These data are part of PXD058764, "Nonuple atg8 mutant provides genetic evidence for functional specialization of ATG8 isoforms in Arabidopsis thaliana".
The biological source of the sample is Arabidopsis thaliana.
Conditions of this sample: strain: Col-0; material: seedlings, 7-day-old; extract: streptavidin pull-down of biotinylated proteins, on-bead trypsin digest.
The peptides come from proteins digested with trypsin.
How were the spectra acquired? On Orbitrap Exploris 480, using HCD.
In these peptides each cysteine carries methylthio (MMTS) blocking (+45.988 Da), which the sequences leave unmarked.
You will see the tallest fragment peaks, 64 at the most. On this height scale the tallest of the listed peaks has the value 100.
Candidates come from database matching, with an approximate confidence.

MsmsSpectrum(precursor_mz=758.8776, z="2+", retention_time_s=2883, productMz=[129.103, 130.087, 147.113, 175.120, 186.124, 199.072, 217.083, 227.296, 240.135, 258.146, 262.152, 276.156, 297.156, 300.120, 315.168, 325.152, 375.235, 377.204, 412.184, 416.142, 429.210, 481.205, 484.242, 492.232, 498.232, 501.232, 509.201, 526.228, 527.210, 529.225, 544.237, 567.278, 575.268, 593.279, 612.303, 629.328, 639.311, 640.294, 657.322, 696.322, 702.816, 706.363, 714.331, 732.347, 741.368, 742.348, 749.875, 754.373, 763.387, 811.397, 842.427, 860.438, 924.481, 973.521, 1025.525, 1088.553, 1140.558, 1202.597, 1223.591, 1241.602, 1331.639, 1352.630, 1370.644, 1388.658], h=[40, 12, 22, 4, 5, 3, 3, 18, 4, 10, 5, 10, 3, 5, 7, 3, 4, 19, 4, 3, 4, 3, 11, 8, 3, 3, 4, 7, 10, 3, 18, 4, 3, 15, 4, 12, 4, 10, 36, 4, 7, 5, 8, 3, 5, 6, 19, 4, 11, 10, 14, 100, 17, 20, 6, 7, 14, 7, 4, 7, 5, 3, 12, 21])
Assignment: KGENDLPGLTDTEK
Confidence in the match: 99%
Elemental formula: C63H105N17O26; Theoretical neutral mass: 1515.7417 Da; Share of listed intensity explained: 86%; Backbone bonds with an ion: 13 of 13; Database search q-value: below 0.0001
Identified fragments: 860.438 is y8, 129.103 is y1-H2O, 657.322 is b6, 147.113 is y1, 1388.658 is y13, 973.521 is y9, 749.875 is precursor-H2O(2+), 377.204 is y3, 544.237 is b5, 924.481 is b9, 593.279 is y5, 842.427 is y8-H2O, 1140.558 is b11, 629.328 is a6, 130.087 is y1-NH3, 1370.644 is b13, 484.242 is PGLTD internal, 763.387 is y7, 811.397 is b8, 527.210 is b5-NH3, 258.146 is y2-H2O, 276.156 is y2, 640.294 is b6-NH3, 492.232 is y4, 315.168 is b3, 526.228 is b5-H2O, 1088.553 is y10, 1202.597 is y11, 1241.602 is b12, 1025.525 is b10, 1331.639 is y12, 186.124 is b2, 706.363 is y6, 612.303 is b12-H2O(2+), 639.311 is b6-H2O, 429.210 is b4, 412.184 is b4-NH3, 1223.591 is b12-H2O, 754.373 is b7, 217.083 is TD internal, 416.142 is GEND internal, 575.268 is y5-H2O, 199.072 is TD-H2O internal, 1352.630 is b13-H2O, 297.156 is b3-H2O